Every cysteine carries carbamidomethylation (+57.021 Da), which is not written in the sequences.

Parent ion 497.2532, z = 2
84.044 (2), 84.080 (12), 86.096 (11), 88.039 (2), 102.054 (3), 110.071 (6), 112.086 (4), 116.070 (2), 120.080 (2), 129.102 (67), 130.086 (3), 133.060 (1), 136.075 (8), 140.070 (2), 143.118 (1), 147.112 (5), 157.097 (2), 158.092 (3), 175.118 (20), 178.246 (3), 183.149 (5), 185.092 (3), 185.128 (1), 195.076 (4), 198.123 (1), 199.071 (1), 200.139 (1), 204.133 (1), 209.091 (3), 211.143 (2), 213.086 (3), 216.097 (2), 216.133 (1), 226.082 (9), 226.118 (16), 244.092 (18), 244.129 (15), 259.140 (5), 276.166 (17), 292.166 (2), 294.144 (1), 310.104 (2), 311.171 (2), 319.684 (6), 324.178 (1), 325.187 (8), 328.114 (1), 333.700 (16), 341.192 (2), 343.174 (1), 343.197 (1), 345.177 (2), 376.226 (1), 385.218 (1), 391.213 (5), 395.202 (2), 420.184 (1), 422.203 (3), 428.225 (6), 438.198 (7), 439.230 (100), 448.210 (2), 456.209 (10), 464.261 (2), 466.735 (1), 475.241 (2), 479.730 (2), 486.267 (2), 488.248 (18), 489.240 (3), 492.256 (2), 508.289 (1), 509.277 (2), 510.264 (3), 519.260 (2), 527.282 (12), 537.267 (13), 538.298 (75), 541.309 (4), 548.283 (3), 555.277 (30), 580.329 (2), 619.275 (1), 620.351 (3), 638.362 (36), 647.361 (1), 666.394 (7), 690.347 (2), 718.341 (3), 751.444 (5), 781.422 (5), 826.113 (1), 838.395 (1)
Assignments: 175.118 [y1] | 439.230 [y3] | 538.298 [y4] | 666.394 [y5] | 333.700 [y5++] | 199.071 [b2] | 328.114 [b3] | 456.209 [b4] | 555.277 [b5] | 158.092 [y1-NH3] | 422.203 [y3-NH3] | 325.187 [y5-NH3++] | 310.104 [b3-H2O] | 438.198 [b4-H2O] | 537.267 [b5-H2O] | 84.044 [a1] | 527.282 [a5] | 488.248 [parent-H2O++] | 345.177 [int(SEK)] | 84.080 [imm. K-NH3] | 102.054 [imm. E] | 112.086 [imm. R-NH3] | 136.075 [imm. Y]
Top candidate: [Gln->pyro-Glu]-QSEKVTYR - 0.70

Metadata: Organism(s): Prevotella intermedia ATCC 25611 = DSM 20706. Sample conditions: strain: ATCC 25611. Proteolysis: trypsin. Measured on Orbitrap Fusion Lumos.